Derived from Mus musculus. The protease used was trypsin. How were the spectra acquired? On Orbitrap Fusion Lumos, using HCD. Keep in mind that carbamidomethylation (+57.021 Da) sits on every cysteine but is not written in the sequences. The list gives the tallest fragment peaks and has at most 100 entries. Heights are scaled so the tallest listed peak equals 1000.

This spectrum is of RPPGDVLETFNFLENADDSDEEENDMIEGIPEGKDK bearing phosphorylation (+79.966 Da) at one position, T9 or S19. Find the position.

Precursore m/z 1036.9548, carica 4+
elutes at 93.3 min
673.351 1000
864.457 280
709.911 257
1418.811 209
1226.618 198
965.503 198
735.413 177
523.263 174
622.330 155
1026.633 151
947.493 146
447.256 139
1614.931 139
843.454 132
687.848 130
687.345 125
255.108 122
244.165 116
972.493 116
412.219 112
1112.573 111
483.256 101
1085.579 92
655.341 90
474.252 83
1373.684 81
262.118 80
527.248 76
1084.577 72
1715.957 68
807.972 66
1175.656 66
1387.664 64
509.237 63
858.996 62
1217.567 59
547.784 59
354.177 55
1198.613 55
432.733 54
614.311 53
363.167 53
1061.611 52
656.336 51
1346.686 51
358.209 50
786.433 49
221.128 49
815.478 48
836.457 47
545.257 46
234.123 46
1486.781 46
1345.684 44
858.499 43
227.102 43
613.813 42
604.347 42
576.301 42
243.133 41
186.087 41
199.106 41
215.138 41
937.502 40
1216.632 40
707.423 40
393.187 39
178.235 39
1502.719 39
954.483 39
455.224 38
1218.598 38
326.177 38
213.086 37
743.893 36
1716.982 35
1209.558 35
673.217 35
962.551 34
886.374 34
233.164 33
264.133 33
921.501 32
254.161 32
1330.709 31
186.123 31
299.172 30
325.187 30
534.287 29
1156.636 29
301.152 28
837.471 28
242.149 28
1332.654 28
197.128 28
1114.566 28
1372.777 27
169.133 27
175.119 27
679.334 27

b12²⁺ at 687.345, b9 at 965.503 and b11 at 1226.618 will fit S19 but will not fit T9. S19 carries the modification: RPPGDVLETFNFLENADDS[+79.9663]DEEENDMIEGIPEGKDK.

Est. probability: 99%
Fragment annotation:
186.09  int. NA
186.12  int. GK
199.11  int. PE-CO
215.14  int. LE-CO
227.10  int. PE
234.12  int. FN-CO
243.13  int. LE
254.16  b2
262.12  int. FN
301.15  int. GKD
363.17  int. TFN
412.22  int. PEGK
432.73  b8²⁺
447.26  y4
474.25  b9-H2O²⁺
483.26  b9²⁺
523.26  b5
527.25  int. PEGKD
534.29  y10-H2O²⁺
547.78  b10-H2O²⁺
576.30  y5
613.81  b11²⁺
614.31  b11²⁺ 13C
622.33  b6
655.34  y6-H2O
673.35  y6
687.35  b12²⁺
687.85  b12²⁺ 13C
707.42  a7
735.41  b7
743.89  b13²⁺
786.43  y7
836.46  a8
843.45  y8
864.46  b8
947.49  b9-H2O
954.48  y9-H2O
965.50  b9
972.49  y9
1084.58  a10
1085.58  y10
1112.57  b10
1198.61  y11-H2O
1216.63  y11
1226.62  b11
1345.68  a12
1346.69  a12 13C
1373.68  b12
1486.78  b13